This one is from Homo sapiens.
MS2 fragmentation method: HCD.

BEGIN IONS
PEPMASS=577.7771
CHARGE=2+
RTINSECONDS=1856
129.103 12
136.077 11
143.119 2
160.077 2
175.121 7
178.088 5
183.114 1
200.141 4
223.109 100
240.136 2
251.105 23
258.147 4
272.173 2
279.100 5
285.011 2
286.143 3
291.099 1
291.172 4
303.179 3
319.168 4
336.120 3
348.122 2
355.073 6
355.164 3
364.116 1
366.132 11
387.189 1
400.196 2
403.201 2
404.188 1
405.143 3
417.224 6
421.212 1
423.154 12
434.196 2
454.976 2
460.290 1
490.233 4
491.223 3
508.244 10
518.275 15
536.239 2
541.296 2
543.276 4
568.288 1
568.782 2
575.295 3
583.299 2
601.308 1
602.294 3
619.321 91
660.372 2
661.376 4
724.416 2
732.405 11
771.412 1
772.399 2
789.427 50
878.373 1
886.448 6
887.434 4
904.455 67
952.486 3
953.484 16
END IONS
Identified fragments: 175.121: y1 +R; 303.179: y2 +Q; 417.224: y3 +N; 518.275: y4 +T; 619.321: y5 +T; 732.405: y6 +I; 789.427: y7 +G; 904.455: y8 +D; 251.105: b2 +SY; 366.132: b3 +D; 423.154: b4 +G; 536.239: b5 +I; 400.196: y3-NH3; 601.308: y5-H2O; 602.294: y5-NH3; 771.412: y7-H2O; 772.399: y7-NH3; 886.448: y8-H2O; 887.434: y8-NH3; 348.122: b3-H2O; 405.143: b4-H2O; 223.109: a2; 508.244: a5; 279.100: int YD; 286.143: int DGI; 336.120: int YDG; 387.189: int DGIT; 136.077: immonium Y
Candidates:
  SYDGITTNQR - 99%
Mods: none | Mass error: +2.8 ppm | Explained intensity: 80% | Bonds covered: 8 of 9 | Protein's organism: Homo sapiens